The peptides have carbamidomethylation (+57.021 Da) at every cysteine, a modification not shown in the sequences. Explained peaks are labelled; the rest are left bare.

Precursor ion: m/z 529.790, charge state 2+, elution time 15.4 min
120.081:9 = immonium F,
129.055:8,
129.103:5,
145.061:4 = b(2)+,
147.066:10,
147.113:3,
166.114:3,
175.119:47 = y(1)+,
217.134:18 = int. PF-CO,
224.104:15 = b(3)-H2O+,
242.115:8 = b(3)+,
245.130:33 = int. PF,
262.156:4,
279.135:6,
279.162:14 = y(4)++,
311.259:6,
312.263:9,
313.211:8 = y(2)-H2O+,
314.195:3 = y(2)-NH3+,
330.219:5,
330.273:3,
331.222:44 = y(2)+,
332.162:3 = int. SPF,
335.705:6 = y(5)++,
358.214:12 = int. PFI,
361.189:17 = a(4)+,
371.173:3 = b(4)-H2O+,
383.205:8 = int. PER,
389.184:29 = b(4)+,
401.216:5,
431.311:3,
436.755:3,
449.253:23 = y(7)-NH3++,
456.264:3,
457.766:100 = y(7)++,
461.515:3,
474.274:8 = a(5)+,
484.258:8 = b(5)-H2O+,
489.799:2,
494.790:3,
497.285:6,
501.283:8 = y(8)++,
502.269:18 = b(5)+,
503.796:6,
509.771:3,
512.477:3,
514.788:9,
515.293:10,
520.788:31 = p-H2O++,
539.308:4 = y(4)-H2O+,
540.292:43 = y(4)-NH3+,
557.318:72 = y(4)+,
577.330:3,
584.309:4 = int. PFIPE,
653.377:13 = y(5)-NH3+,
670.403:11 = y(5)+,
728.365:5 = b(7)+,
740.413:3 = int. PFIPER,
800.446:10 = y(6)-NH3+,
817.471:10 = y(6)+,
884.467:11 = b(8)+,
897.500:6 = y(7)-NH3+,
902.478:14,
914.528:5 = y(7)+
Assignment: GSPFIPERR
Match probability: 99%
Elemental formula: C47H75N15O13
Calculated mass: 1057.5669 Da
Share of listed intensity explained: 83%
Bonds covered: 7 of 8
Precursor neutral mass: 1057.565 Da
Residues whose order the peaks leave open: P6-E7

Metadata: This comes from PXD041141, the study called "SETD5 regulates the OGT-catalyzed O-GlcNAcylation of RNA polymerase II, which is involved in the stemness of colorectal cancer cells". Taxon: Homo sapiens. The study asks how SETD5 drives stemness of colorectal cancer cells and whether it mediates OGT-catalyzed O-GlcNAcylation of RNA polymerase II. For mass spectrometry, Flag-tagged SETD5 was expressed in HEK293T cells together with OGT under OGA inhibitor (Thiamet-G) treatment, immunoprecipitated, and gel-digested to map its O-GlcNAcylation sites. The sample: strain: HEK293T; material: cells, anti-FLAG immunoprecipitate (SETD5 gel band); genotype: Flag-SETD5 and OGT overexpression; treatment: Thiamet-G (OGA inhibitor); extract: anti-FLAG immunoprecipitation, in-gel tryptic digest. Protein digestion was performed with trypsin. Measured on Orbitrap Fusion Lumos (HCD).